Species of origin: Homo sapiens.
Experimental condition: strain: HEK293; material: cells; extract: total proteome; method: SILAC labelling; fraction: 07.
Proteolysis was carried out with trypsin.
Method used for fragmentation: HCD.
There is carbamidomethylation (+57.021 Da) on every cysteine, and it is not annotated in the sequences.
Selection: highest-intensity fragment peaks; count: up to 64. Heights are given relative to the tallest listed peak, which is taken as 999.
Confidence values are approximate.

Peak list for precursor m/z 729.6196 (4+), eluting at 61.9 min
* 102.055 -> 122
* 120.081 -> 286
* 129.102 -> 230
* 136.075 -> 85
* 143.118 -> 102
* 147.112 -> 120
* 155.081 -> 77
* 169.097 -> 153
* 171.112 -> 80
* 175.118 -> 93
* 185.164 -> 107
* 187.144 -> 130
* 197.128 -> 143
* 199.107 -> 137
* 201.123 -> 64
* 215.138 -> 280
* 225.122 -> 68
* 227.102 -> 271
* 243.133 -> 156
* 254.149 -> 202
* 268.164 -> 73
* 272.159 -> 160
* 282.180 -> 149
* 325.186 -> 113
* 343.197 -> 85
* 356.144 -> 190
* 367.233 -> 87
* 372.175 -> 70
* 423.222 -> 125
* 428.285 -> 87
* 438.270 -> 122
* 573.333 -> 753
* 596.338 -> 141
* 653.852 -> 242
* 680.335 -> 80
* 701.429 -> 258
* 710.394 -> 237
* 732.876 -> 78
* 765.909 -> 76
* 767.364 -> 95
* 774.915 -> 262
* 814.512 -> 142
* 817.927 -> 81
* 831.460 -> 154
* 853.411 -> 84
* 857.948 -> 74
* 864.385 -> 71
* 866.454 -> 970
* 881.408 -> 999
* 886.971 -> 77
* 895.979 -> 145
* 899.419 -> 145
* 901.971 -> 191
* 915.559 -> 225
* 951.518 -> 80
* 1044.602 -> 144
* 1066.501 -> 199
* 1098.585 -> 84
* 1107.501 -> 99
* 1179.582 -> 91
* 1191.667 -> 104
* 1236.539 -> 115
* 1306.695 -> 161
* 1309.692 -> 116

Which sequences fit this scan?
EPSLRDSNPEEIEIDFETLKPSTLR
Confidence: 99%

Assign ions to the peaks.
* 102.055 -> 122 [a1]
* 120.081 -> 286 [imm F]
* 129.102 -> 230 [?]
* 136.075 -> 85 [?]
* 143.118 -> 102 [?]
* 147.112 -> 120 [?]
* 155.081 -> 77 [?]
* 169.097 -> 153 [?]
* 171.112 -> 80 [?]
* 175.118 -> 93 [y1]
* 185.164 -> 107 [?]
* 187.144 -> 130 [int(TL-CO)]
* 197.128 -> 143 [int(TL-H2O)]
* 199.107 -> 137 [a2]
* 201.123 -> 64 [int(SL)]
* 215.138 -> 280 [int(TL)]
* 225.122 -> 68 [int(EI-H2O)]
* 227.102 -> 271 [b2]
* 243.133 -> 156 [int(EI)]
* 254.149 -> 202 [?]
* 268.164 -> 73 [?]
* 272.159 -> 160 [?]
* 282.180 -> 149 [?]
* 325.186 -> 113 [?]
* 343.197 -> 85 [?]
* 356.144 -> 190 [int(PEE)]
* 367.233 -> 87 [?]
* 372.175 -> 70 [int(EEI)]
* 423.222 -> 125 [?]
* 428.285 -> 87 [?]
* 438.270 -> 122 [?]
* 573.333 -> 753 [y5]
* 596.338 -> 141 [y10²⁺]
* 653.852 -> 242 [y11²⁺]
* 680.335 -> 80 [b6-H2O]
* 701.429 -> 258 [y6]
* 710.394 -> 237 [y12²⁺]
* 732.876 -> 78 [?]
* 765.909 -> 76 [y13-H2O²⁺]
* 767.364 -> 95 [b7-H2O]
* 774.915 -> 262 [y13²⁺]
* 814.512 -> 142 [y7]
* 817.927 -> 81 [?]
* 831.460 -> 154 [y14²⁺]
* 853.411 -> 84 [?]
* 857.948 -> 74 [?]
* 864.385 -> 71 [?]
* 866.454 -> 970 [?]
* 881.408 -> 999 [b8-H2O]
* 886.971 -> 77 [y15-H2O²⁺]
* 895.979 -> 145 [y15²⁺]
* 899.419 -> 145 [b8]
* 901.971 -> 191 [?]
* 915.559 -> 225 [y8]
* 951.518 -> 80 [?]
* 1044.602 -> 144 [y9]
* 1066.501 -> 199 [?]
* 1098.585 -> 84 [?]
* 1107.501 -> 99 [b10-H2O]
* 1179.582 -> 91 [?]
* 1191.667 -> 104 [y10]
* 1236.539 -> 115 [b11-H2O]
* 1306.695 -> 161 [y11]
* 1309.692 -> 116 [?]

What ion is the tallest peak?
m/z 881.408 is identified as b8-H2O, representing the first 8 residues (EPSLRDSN), charge 1+ after loss of water.

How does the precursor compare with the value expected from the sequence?
Theory gives m/z 729.6213; the error is then -2.3 ppm.

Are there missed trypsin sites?
1 in total, after R5.

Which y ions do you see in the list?
y1, y5, y6, y7, y8, y9, y10, y11, y12, y13, y14 and y15.